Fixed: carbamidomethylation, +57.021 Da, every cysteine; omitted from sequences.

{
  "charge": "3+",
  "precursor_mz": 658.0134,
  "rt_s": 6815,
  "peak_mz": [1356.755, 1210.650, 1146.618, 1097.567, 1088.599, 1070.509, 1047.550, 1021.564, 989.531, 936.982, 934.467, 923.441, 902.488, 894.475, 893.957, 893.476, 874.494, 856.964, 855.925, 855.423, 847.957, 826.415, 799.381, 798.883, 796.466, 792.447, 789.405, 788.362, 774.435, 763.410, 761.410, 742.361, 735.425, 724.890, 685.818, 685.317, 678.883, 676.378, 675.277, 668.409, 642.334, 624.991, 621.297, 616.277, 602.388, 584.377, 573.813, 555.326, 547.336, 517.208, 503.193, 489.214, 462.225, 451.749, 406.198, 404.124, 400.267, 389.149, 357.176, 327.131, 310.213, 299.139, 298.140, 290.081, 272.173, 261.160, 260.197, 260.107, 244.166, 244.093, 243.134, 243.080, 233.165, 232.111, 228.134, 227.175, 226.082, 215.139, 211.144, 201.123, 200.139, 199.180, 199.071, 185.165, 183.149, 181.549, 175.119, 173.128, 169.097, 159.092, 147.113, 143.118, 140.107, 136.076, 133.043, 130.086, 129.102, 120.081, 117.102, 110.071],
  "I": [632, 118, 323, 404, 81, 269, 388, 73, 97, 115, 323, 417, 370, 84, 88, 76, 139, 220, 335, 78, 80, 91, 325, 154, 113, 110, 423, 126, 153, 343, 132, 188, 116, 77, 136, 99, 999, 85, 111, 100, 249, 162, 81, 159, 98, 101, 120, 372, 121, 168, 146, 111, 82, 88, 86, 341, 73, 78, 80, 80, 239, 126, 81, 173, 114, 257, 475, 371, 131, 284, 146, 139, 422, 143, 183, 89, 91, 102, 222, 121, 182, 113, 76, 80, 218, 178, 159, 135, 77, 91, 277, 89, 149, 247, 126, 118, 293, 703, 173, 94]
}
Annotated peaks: [(678.883, "y12++"), (1356.755, "y12+"), (260.197, "y2+"), (1047.550, "y9+"), (260.107, "b2+"), (404.124, "internal CEN"), (934.467, "y8+"), (1146.618, "y10+"), (129.102, "y1-H2O+"), (147.113, "y1+"), (310.213, "internal PIV"), (856.964, "y15++"), (517.208, "internal CENI"), (624.991, "y16+++"), (616.277, "b5+"), (774.435, "y7+"), (503.193, "b4+"), (232.111, "a2+"), (133.043, "Imm-C(cam)"), (573.813, "y10++"), (130.086, "y1-NH3+"), (735.425, "y13++"), (936.982, "y16++"), (792.447, "y14++"), (584.377, "y5-H2O+"), (602.388, "y5+"), (826.415, "b7+"), (847.957, "y15-H2O++"), (357.176, "internal ENI"), (389.149, "b3+")]
Top candidate: VCENIPIVLCGN[Deamidated]KVDIK
P(correct): 98%
Modifications: deamidation on N12; Error: +0.7 ppm; Cleavages seen: 12 of 16; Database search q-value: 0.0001; Source protein: GTP-binding nuclear protein Ran (RAN, P62826); Position in protein: 111-127; Order taken from the database: P6-I7, G11-N12, K13-D15

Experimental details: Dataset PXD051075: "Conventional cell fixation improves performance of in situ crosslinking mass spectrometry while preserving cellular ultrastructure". Organisms in this study: Escherichia coli and Homo sapiens. Experimental condition: strain: A549; material: cells; treatment: no fixation; dose: 1 mM labeling reagent; time: 30 min labeling; medium: Ham's F-12K with 10% FBS. Enzymatic digestion was performed using trypsin. Fragmentation was carried out by HCD, with Orbitrap Eclipse as the instrument.